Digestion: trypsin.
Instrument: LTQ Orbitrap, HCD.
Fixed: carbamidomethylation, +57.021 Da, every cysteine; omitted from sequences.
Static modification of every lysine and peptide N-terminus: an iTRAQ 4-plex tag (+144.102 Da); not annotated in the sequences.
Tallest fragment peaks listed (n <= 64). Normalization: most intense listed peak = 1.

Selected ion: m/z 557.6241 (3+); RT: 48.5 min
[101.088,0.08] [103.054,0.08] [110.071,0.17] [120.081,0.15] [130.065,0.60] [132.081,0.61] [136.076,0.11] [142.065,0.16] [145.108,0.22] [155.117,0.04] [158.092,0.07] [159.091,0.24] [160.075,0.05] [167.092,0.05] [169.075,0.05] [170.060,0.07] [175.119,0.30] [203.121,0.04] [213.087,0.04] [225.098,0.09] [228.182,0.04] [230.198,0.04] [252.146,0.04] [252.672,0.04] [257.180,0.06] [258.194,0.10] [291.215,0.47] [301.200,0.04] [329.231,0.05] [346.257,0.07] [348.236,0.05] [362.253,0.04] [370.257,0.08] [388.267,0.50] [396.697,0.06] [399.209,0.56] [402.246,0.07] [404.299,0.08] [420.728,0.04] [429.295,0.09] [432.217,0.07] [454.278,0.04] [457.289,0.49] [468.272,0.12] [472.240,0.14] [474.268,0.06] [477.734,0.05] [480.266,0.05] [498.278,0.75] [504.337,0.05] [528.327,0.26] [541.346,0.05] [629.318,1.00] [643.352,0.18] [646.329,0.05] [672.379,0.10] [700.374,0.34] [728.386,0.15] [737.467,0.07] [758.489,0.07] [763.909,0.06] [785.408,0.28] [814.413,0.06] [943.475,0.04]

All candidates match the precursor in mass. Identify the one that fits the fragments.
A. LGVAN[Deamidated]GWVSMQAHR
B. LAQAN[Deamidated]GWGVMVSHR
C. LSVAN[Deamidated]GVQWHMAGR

Answer: B
Count the b and y ions that match: 2 for A, 13 for B and 2 for C.

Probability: 99%
Peak identities: imm H at 110.071 | whole tag at 145.108 | y1-NH3 at 158.092 | imm W at 159.091 | y1 at 175.119 | int(SH) at 225.098 | a1 at 230.198 | b1 at 258.194 | b2 at 329.231 | y3 at 399.209 | a3 at 429.295 | b3 at 457.289 | y8-NH3²⁺ at 477.734 | y4-H2O at 480.266 | y4 at 498.278 | b4 at 528.327 | y5 at 629.318 | b5 at 643.352 | a6 at 672.379 | b6 at 700.374 | y6 at 728.386 | y7 at 785.408 | b8 at 943.475